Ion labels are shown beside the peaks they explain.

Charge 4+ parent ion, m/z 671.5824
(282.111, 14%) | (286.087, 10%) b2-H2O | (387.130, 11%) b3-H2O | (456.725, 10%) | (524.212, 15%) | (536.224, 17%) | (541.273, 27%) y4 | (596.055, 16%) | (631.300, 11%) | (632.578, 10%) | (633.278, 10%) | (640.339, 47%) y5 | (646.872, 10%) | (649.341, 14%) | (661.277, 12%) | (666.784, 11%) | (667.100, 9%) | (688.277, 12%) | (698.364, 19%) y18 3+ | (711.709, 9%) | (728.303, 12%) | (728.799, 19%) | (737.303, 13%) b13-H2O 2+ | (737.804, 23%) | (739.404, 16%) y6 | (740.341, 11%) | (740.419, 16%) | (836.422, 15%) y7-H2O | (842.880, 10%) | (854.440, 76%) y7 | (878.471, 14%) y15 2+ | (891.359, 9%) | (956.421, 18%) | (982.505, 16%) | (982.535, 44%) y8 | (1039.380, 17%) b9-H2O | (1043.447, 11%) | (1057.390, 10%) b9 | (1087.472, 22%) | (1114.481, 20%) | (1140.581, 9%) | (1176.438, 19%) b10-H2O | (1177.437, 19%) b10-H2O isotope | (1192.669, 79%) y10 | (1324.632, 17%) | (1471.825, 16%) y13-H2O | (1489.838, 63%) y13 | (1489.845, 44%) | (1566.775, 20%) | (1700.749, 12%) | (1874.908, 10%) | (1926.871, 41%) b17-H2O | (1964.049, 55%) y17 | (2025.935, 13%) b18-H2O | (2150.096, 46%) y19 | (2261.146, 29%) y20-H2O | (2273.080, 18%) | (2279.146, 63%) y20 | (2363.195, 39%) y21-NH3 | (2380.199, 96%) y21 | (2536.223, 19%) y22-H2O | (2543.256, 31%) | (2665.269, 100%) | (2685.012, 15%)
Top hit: EC[Propionamide]TEGEHAEHPTVPLKDVVEQHK
ID confidence: 99%
Modified residues: propionamide on C2 | Molecular formula: C114H179N33O40S | Mass error: +11.1 ppm | Intensity explained: 59% | Bond coverage: 14 of 22 | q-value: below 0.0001 | Organism: Homo sapiens | Measured neutral mass: 2682.300 Da | Order not fixed by the main ion series: E1-C2, H7-A8, P11-V13, P14-L15, E20-K23

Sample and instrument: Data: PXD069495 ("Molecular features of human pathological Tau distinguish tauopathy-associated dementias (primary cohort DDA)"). This sample is of Homo sapiens origin. Experimental condition: material: cerebral cortex; clinical group: chronic traumatic encephalopathy; extract: sarkosyl-insoluble fraction. The peptides result from digestion with trypsin. Spectra from timsTOF Pro.